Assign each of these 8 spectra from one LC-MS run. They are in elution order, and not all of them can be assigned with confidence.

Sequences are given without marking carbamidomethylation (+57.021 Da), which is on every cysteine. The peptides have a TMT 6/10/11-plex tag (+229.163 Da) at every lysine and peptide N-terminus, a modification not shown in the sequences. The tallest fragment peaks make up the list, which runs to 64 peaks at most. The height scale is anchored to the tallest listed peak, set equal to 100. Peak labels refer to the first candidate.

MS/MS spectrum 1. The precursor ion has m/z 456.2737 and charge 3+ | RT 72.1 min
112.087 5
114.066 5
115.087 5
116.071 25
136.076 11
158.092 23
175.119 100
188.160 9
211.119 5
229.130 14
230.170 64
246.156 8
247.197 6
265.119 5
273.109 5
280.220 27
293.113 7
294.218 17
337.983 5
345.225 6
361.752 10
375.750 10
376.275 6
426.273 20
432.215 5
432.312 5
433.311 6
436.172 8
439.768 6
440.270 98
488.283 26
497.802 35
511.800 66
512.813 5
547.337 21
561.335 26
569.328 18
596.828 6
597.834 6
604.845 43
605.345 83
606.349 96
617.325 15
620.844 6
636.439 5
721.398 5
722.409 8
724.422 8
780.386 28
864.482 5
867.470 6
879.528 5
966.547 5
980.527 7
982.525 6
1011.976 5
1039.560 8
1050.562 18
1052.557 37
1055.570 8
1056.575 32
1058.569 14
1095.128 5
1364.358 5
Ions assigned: y1 at 175.119, y2 at 246.156, y3 at 345.225, y4 at 488.283, y5 at 617.325, y6 at 780.386, b1²⁺ at 294.218, b2²⁺ at 375.750, b3 at 879.528, b3²⁺ at 440.270, b4²⁺ at 511.800, b5²⁺ at 561.335, y1-NH3 at 158.092, y2-NH3 at 229.130, internal-YEE[+14.0157] at 436.172, imm R-NH3 at 112.087, imm Y at 136.076, tag ion at 230.170
Ranking: {"KYEE[+14.0157]VAR": "probable"}

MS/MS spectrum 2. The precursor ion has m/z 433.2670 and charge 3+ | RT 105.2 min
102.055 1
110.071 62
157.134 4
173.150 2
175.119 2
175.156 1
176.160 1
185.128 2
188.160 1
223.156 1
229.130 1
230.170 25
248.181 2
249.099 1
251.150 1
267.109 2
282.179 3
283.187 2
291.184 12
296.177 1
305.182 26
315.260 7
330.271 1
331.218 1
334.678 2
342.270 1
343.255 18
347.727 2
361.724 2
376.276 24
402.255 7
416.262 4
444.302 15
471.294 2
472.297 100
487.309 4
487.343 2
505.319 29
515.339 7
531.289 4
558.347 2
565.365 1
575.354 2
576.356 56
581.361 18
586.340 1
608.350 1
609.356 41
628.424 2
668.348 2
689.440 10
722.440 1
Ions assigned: -
Ranking: unknown

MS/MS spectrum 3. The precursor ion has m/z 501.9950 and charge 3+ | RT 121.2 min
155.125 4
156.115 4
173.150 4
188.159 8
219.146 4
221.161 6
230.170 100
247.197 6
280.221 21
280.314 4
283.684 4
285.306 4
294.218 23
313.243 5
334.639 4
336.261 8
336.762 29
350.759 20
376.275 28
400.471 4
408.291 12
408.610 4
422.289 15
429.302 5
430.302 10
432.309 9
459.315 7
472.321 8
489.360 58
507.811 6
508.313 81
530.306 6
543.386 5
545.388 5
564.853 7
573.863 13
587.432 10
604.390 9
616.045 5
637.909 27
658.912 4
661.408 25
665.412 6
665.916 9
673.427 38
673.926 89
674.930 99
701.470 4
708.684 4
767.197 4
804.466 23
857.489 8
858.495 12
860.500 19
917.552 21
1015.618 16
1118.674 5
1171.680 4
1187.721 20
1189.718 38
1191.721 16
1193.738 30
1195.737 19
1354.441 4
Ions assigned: y1 at 376.275, y2 at 489.360, y3 at 604.390, y4 at 661.408, y5 at 804.466, y6 at 917.552, b1 at 587.432, b1²⁺ at 294.218, b2²⁺ at 350.759, b3²⁺ at 422.289, b5 at 1015.618, b5²⁺ at 508.313, b6²⁺ at 564.853, tag ion at 230.170
Ranking: {"KLE[+14.0157]GDLK": "favoured", "KLE[+14.0157]GDIK": "outside chance"}
Mass alone cannot separate the I and L versions.

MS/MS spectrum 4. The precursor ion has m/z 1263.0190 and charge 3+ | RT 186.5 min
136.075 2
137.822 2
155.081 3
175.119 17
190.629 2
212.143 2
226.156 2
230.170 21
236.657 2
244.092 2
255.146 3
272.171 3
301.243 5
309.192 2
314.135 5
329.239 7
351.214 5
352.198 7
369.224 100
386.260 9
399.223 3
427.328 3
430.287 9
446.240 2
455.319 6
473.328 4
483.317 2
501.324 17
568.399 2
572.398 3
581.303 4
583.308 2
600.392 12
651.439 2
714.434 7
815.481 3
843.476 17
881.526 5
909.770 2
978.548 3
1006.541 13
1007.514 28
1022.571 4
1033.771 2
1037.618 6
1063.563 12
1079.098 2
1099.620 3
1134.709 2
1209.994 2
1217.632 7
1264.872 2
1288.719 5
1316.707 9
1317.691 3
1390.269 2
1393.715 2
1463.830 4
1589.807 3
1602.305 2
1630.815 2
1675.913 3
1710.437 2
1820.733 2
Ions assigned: y1 at 175.119, y2 at 272.171, y3 at 369.224, y5 at 581.303, y9 at 1007.514, y15 at 1589.807, y17²⁺ at 1022.571, b1 at 329.239, b2 at 430.287, b3 at 501.324, b4 at 600.392, b5 at 714.434, b6 at 843.476, b7 at 1006.541, b8 at 1063.563, b10 at 1217.632, b11 at 1316.707, b23²⁺ at 1390.269, y2-NH3 at 255.146, y3-H2O at 351.214, y3-NH3 at 352.198, b3-H2O at 483.317, a1 at 301.243, a3 at 473.328, a4 at 572.398, a6 at 815.481, a7 at 978.548, a11 at 1288.719, internal-GP at 155.081, internal-NE at 244.092, internal-PTD at 314.135, internal-PK-CO at 427.328, internal-PK at 455.319, internal-IPK at 568.399, internal-PVLASD at 583.308, internal-PKPV at 651.439, internal-PTDIPK at 881.526, imm Y at 136.075, tag ion at 230.170, b11 M+1 at 1317.691
Ranking: {"VTAVNEYGPGVPTDIPKPVLASDPLSEPDPPR picked at isotope +1": "probable"}

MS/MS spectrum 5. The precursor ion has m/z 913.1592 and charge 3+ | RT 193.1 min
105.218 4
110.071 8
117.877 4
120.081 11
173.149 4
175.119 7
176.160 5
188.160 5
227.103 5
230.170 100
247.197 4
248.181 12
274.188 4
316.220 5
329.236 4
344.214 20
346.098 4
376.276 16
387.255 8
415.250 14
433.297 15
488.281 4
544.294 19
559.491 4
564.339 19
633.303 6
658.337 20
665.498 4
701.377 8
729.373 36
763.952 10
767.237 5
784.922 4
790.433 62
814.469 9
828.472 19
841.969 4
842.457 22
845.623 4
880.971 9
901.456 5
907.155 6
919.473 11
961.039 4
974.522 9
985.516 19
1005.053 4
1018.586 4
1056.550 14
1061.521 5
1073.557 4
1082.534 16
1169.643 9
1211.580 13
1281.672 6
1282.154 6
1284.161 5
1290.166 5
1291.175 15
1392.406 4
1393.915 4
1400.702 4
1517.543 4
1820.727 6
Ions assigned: y1 at 376.276, y2 at 433.297, y3 at 564.339, y5 at 790.433, y6 at 919.473, y7 at 1082.534, y8 at 1211.580, y9²⁺ at 784.922, y13²⁺ at 1005.053, b1 at 344.214, b2 at 415.250, b3 at 544.294, b4 at 658.337, b5 at 729.373, b6 at 842.457, b7 at 985.516, b8 at 1056.550, b9 at 1169.643, b10²⁺ at 763.952, b11²⁺ at 828.472, b13²⁺ at 974.522, y6-H2O at 901.456, a1 at 316.220, a2 at 387.255, a5 at 701.377, a6 at 814.469, parent-H2O³⁺ at 907.155, internal-EP at 227.103, tag ion at 230.170
Ranking: {"NAENAIE[+14.0157]ALKEYEPEMGK": "probable"}

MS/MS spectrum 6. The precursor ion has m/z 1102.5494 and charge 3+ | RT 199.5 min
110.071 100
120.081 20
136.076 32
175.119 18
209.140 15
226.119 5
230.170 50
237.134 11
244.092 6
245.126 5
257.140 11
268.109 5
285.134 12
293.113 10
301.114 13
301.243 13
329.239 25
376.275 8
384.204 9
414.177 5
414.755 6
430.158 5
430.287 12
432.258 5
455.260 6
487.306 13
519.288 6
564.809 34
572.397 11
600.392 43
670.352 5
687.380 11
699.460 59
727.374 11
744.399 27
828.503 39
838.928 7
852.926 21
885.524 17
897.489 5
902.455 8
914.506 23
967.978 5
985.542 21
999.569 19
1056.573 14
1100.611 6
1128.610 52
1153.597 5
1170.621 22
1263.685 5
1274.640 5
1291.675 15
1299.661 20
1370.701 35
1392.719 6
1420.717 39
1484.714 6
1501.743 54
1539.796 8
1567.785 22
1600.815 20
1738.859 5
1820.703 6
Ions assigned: y1 at 175.119, y4 at 432.258, y5 at 519.288, y7 at 687.380, y8 at 744.399, y10 at 914.506, y11 at 985.542, y12 at 1056.573, y13 at 1170.621, y14 at 1299.661, y15 at 1370.701, y16 at 1501.743, y17 at 1600.815, b1 at 329.239, b2 at 430.287, b3 at 487.306, b4 at 600.392, b5 at 699.460, b6 at 828.503, b7 at 885.524, b8 at 999.569, b9 at 1128.610, b10 at 1291.675, b11 at 1420.717, b12 at 1567.785, b13²⁺ at 852.926, b14²⁺ at 902.455, b15²⁺ at 967.978, y2-NH3 at 245.126, y7-NH3 at 670.352, y8-NH3 at 727.374, y13-NH3 at 1153.597, y16-NH3 at 1484.714, b10-NH3 at 1274.640, a1 at 301.243, a4 at 572.397, a9 at 1100.611, a10 at 1263.685, a11 at 1392.719, a12 at 1539.796, internal-HV-CO at 209.140, internal-GPA at 226.119, internal-HV at 237.134, internal-NE at 244.092, internal-FH-CO at 257.140, internal-FH at 285.134, internal-EY at 293.113, internal-EGN at 301.114, internal-FHV at 384.204, internal-EFH at 414.177, internal-EGNE at 430.158, imm H at 110.071, imm F at 120.081, imm Y at 136.076, tag ion at 230.170
Ranking: {"VTGLVEGNEYEFHVMAENAAGIGPASGISR picked at isotope +1": "probable"}

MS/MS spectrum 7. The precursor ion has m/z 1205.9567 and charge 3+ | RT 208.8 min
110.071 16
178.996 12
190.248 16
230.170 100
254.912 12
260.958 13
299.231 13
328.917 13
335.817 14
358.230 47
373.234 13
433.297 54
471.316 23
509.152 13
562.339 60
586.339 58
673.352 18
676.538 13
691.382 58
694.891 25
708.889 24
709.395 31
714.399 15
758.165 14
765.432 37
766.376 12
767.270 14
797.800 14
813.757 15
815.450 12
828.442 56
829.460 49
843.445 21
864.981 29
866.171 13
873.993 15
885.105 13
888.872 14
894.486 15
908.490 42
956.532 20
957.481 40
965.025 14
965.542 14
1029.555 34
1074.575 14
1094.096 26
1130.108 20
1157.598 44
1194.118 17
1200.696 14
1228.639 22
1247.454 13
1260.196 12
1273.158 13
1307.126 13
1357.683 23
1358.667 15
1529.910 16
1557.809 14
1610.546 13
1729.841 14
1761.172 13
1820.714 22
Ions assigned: y2 at 433.297, y3 at 562.339, y4 at 691.382, y5 at 828.442, y6 at 957.481, y8 at 1157.598, y9 at 1228.639, y10 at 1357.683, b1 at 358.230, b2 at 471.316, b3 at 586.339, b4 at 714.399, b5 at 843.445, b6 at 1200.696, b8²⁺ at 708.889, b9²⁺ at 765.432, b10²⁺ at 829.460, b11²⁺ at 864.981, b12²⁺ at 908.490, b13²⁺ at 965.025, b14²⁺ at 1029.555, b15²⁺ at 1094.096, b17²⁺ at 1194.118, b19²⁺ at 1273.158, b13-NH3²⁺ at 956.532, a5 at 815.450, imm H at 110.071, tag ion at 230.170, b8²⁺ M+1 at 709.395, b13²⁺ M+1 at 965.542, y10 M+1 at 1358.667
Ranking: {"QIDQEKSELQASLEEAEASLEHEEGK picked at isotope +1": "probable"}

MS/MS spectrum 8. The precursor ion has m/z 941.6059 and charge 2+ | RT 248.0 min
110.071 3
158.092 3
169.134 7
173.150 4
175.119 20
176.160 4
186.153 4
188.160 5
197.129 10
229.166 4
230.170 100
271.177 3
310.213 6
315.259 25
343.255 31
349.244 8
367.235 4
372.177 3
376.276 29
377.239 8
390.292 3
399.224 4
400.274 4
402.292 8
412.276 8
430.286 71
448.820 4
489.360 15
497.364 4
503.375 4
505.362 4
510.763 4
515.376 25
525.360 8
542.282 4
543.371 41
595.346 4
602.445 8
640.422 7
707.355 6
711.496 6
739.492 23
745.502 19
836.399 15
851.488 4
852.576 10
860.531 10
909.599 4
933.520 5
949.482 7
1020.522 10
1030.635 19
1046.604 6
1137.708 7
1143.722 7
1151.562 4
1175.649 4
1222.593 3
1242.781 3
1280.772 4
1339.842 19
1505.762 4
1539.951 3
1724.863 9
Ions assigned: y1 at 376.276, y2 at 489.360, y3 at 602.445, y4 at 745.502, y5 at 860.531, y7 at 1030.635, y8 at 1143.722, y9 at 1242.781, y10 at 1339.842, y12 at 1539.951, b1 at 343.255, b2 at 430.286, b3 at 543.371, b4 at 640.422, b5 at 739.492, b6 at 852.576, b7 at 909.599, b9 at 1137.708, b10 at 1280.772, b2-H2O at 412.276, b3-H2O at 525.360, a1 at 315.259, a2 at 402.292, a3 at 515.376, a5 at 711.496, internal-PV-CO at 169.134, internal-PV at 197.129, internal-LPV at 310.213, internal-PVIG at 367.235, internal-LDE[+14.0157] at 372.177, internal-IGLD at 399.224, internal-PVIGLD at 595.346, tag ion at 230.170
Ranking: {"ISLPVIGLDE[+14.0157]LLK": "probable"}

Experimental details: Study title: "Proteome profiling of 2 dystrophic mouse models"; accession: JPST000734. The material is from Mus musculus. Experimental condition: strain: C57BL/6 background; material: tibialis anterior muscle; health: mixed: healthy and Duchenne muscular dystrophy models; time: 16 weeks of age; multiplexed genotypes: wild type, mdx, mdx52 (3 mice each). For digestion, trypsin was used. Instrument = Q Exactive; fragmentation = HCD.